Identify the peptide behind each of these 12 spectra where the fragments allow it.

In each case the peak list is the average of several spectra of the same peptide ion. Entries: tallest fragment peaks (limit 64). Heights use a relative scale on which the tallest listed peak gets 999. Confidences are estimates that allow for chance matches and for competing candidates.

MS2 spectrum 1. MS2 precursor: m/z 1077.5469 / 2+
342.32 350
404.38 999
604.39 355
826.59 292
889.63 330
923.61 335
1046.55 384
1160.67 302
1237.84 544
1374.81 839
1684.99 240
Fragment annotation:
m/z 404.38: y4
m/z 604.39: y6
m/z 923.61: y9
m/z 1237.84: y12
m/z 1374.81: y13
m/z 1684.99: y15
m/z 342.32: b3
m/z 1046.55: b8
m/z 1160.67: b9
m/z 826.59: b14^2
m/z 889.63: a7
Ranked matches:
  VELQYFHENATFATVVGTK, probability 99%

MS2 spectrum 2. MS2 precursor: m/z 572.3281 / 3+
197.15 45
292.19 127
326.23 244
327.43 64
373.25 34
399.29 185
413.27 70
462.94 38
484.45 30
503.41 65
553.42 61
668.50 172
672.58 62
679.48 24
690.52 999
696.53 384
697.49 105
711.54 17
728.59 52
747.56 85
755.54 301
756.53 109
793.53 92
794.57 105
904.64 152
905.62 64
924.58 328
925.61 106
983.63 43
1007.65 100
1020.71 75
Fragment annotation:
m/z 690.52: y6
m/z 904.64: y8
m/z 399.29: b3
m/z 292.19: b5^2
m/z 696.53: b6
m/z 924.58: b8
m/z 462.94: b8^2
m/z 484.45: y4-18
m/z 672.58: y6-18
m/z 679.48: b6-17
m/z 793.53: b7-18
m/z 1007.65: b9-18
m/z 668.50: a6
m/z 697.49: b6 isotope
m/z 905.62: y8 isotope
m/z 925.61: b8 isotope
Ranked matches:
  RLESPLDITTSTIIR, probability 90%

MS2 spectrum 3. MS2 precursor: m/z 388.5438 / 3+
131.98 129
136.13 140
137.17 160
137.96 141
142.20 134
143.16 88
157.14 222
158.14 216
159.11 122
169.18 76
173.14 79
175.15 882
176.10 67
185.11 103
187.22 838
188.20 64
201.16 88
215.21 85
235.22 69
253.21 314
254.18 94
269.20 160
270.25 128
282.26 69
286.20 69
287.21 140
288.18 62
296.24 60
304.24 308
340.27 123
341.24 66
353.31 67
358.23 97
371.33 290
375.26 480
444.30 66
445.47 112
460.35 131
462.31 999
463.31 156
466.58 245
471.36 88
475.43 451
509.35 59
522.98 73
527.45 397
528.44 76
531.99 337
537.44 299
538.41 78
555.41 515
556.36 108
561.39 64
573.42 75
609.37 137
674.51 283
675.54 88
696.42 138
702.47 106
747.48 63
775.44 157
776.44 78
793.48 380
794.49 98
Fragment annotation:
m/z 175.15: y1
m/z 304.24: y2
m/z 375.26: y3
m/z 462.31: y4
m/z 609.37: y5
m/z 696.42: y6
m/z 793.48: y7
m/z 475.43: y8^2
m/z 531.99: y9^2
m/z 215.21: b2
m/z 371.33: b3
m/z 555.41: b5
m/z 702.47: b6
m/z 157.14: y1-18
m/z 286.20: y2-18
m/z 287.21: y2-17
m/z 358.23: y3-17
m/z 444.30: y4-18
m/z 296.24: y5-18^2
m/z 775.44: y7-18
m/z 522.98: y9-18^2
m/z 353.31: b3-18
m/z 537.44: b5-18
m/z 269.20: b5-18^2
m/z 187.22: a2
m/z 463.31: y4 isotope
m/z 556.36: b5 isotope
m/z 794.49: y7 isotope
Ranked matches:
  TIRPSFSAER, probability 99%

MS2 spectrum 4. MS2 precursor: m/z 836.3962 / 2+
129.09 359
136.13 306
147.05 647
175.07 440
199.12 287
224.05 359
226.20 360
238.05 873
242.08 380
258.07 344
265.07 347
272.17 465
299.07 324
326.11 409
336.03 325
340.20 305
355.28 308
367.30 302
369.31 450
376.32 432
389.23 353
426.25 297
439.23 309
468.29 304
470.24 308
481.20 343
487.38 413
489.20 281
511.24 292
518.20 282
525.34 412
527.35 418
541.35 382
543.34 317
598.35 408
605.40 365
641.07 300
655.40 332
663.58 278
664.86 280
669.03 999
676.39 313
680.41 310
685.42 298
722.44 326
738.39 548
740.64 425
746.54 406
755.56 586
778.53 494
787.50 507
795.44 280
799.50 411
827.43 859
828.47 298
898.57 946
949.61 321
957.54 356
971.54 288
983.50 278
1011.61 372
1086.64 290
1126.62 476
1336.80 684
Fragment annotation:
m/z 175.07: y1
m/z 369.31: y3
m/z 527.35: y5
m/z 598.35: y6
m/z 898.57: y10
m/z 1011.61: y11
m/z 1126.62: y12
m/z 1336.80: y14
m/z 669.03: y14^2
m/z 265.07: b2
m/z 336.03: b3
m/z 676.39: b7-98
m/z 518.20: a5
m/z 787.50: precursor-98^2
Ranked matches:
  S(ph)PAPLDLASAAAASGHR, probability 99%

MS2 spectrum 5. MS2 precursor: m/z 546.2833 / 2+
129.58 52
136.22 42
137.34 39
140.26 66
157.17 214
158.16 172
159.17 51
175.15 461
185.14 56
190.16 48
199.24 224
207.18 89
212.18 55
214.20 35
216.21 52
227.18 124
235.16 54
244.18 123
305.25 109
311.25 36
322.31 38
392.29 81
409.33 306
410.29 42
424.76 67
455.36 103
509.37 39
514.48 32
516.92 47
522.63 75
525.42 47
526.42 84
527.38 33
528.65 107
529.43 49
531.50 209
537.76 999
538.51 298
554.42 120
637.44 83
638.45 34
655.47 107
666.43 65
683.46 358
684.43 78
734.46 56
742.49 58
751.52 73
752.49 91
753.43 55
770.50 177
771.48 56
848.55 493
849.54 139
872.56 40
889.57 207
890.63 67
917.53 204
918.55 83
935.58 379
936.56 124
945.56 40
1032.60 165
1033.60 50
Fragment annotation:
m/z 175.15: y1
m/z 322.31: y2
m/z 409.33: y3
m/z 637.44: y5
m/z 751.52: y6
m/z 848.55: y7
m/z 935.58: y8
m/z 244.18: b2
m/z 455.36: b4
m/z 554.42: b5
m/z 683.46: b6
m/z 770.50: b7
m/z 917.53: b8
m/z 157.17: y1-18
m/z 305.25: y2-17
m/z 392.29: y3-17
m/z 734.46: y6-17
m/z 227.18: b2-17
m/z 666.43: b6-17
m/z 752.49: b7-18
m/z 216.21: a2
m/z 526.42: a5
m/z 655.47: a6
m/z 742.49: a7
m/z 889.57: a8
m/z 537.76: precursor-18^2
m/z 410.29: y3 isotope
m/z 638.45: y5 isotope
m/z 684.43: b6 isotope
m/z 771.48: b7 isotope
m/z 849.54: y7 isotope
m/z 936.56: y8 isotope
Ranked matches:
  RSPNVESFR, probability 99%

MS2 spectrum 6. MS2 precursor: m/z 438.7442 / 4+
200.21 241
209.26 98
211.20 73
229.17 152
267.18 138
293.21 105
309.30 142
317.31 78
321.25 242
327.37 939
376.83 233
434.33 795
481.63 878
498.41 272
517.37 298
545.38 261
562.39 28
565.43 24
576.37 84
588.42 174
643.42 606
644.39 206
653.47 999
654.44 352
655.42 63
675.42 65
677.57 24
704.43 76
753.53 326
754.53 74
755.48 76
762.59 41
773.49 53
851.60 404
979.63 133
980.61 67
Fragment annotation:
m/z 653.47: y5
m/z 376.83: y6^2
m/z 851.60: y7
m/z 979.63: y8
m/z 209.26: b3^2
m/z 545.38: b4
m/z 773.49: b6
m/z 498.41: y4-18
m/z 643.42: b5-17
m/z 755.48: b6-18
m/z 517.37: a4
m/z 327.37: y8^3 or y5^2
m/z 434.33: precursor-18^4
m/z 644.39: b5-17 isotope
m/z 654.44: y5 isotope
m/z 980.61: y8 isotope
Ranked matches:
  RYPQDIQVVHEVIR, probability 90%

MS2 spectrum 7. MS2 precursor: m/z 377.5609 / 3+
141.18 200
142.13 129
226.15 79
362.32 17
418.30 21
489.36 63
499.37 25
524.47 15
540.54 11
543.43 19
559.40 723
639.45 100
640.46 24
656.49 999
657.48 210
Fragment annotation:
m/z 559.40: y5
m/z 656.49: y6
m/z 639.45: y6-17
m/z 640.46: y6-17 isotope
m/z 657.48: y6 isotope
Ranked matches:
  TLIFPAANKR, probability 60%

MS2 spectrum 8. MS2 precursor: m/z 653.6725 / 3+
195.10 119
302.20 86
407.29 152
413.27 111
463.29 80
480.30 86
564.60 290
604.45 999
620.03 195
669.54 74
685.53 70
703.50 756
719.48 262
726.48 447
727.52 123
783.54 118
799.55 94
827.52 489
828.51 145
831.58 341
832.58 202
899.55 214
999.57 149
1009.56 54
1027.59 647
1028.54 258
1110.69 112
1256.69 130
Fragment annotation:
m/z 604.45: y6
m/z 703.50: y7
m/z 831.58: y8
m/z 726.48: b6
m/z 827.52: b7
m/z 1027.59: b9
m/z 1256.69: b11
m/z 685.53: y7-18
m/z 1009.56: b9-18
m/z 1110.69: b10-18
m/z 620.03: b11-18^2
m/z 669.54: b12-18^2
m/z 799.55: a7
m/z 999.57: a9
m/z 727.52: b6 isotope
m/z 828.51: b7 isotope
m/z 832.58: y8 isotope
m/z 1028.54: b9 isotope
Ranked matches:
  RPLETETAETQVAASVEK, probability 90%

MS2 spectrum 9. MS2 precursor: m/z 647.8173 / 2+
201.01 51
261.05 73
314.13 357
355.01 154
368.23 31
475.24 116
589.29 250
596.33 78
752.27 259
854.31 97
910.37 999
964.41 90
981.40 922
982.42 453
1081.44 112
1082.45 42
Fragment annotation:
m/z 589.29: y5
m/z 752.27: y6
m/z 910.37: y8
m/z 981.40: y9
m/z 314.13: b3
m/z 964.41: y9-17
m/z 982.42: y9 isotope
Ranked matches:
  VDVAGTYDALDR, probability 90%

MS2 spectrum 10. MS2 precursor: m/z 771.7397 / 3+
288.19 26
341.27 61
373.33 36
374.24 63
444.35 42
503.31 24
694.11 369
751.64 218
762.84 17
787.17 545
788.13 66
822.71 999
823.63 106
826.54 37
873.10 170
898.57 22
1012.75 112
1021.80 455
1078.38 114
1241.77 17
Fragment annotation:
m/z 374.24: y3
m/z 503.31: y4
m/z 694.11: y12^2
m/z 751.64: y13^2
m/z 787.17: y14^2
m/z 822.71: y15^2
m/z 1021.80: y19^2
m/z 1078.38: y20^2
m/z 826.54: y7-17
m/z 1012.75: y19-18^2
m/z 373.33: a4
m/z 444.35: a5
Ranked matches:
  SALEAVVAADEELTALRAEQAR, probability 90%

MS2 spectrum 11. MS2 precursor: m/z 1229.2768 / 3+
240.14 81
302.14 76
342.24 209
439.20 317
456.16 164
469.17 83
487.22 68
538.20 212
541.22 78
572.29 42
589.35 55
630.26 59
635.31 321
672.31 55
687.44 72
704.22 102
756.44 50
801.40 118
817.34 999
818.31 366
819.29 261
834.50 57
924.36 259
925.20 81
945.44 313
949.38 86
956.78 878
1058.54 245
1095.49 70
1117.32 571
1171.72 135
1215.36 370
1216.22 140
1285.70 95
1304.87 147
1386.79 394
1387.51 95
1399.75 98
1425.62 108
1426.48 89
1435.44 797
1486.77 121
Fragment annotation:
m/z 817.34: y7
m/z 945.44: y8
m/z 1058.54: y9
m/z 1171.72: y10
m/z 1399.75: y12
m/z 1117.32: y20^2
m/z 1215.36: y22^2
m/z 924.36: y25^3
m/z 956.78: y26^3
m/z 589.35: b5
m/z 704.22: b6
m/z 1435.44: b26^2
m/z 456.16: b4-18
m/z 572.29: b5-17
m/z 818.31: y7 isotope
Ranked matches:
  TWSVDDDPPPFPVPTSNSAYIDLILKPTEDDLK, probability 90%

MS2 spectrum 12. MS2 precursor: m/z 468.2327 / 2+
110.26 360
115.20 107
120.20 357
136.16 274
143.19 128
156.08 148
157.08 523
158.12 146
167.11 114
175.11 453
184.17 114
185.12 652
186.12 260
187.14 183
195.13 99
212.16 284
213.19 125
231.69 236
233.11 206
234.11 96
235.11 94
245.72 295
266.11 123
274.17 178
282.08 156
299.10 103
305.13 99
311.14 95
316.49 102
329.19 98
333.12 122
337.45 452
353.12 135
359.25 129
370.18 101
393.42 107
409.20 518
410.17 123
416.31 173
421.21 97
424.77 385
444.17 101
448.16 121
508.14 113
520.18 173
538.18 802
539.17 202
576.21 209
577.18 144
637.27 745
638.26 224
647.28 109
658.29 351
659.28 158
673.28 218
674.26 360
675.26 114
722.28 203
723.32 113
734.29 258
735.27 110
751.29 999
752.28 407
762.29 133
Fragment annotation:
m/z 175.11: y1
m/z 409.20: y3
m/z 538.18: y4
m/z 637.27: y5
m/z 751.29: y6
m/z 424.77: y7^2
m/z 185.12: b2
m/z 299.10: b3
m/z 305.13: y2-17
m/z 520.18: y4-18
m/z 734.29: y6-17
m/z 167.11: b2-18
m/z 282.08: b3-17
m/z 157.08: a2
m/z 120.20: immonium F
m/z 410.17: y3 isotope
m/z 539.17: y4 isotope
m/z 638.26: y5 isotope
m/z 735.27: y6-17 isotope
m/z 752.28: y6 isotope
Ranked matches:
  SPNVESFR, probability 99%

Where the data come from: The material is from Zea mays. Peptide fragmentation: HCD. The fragment scans are low resolution (about ±0.5 m/z).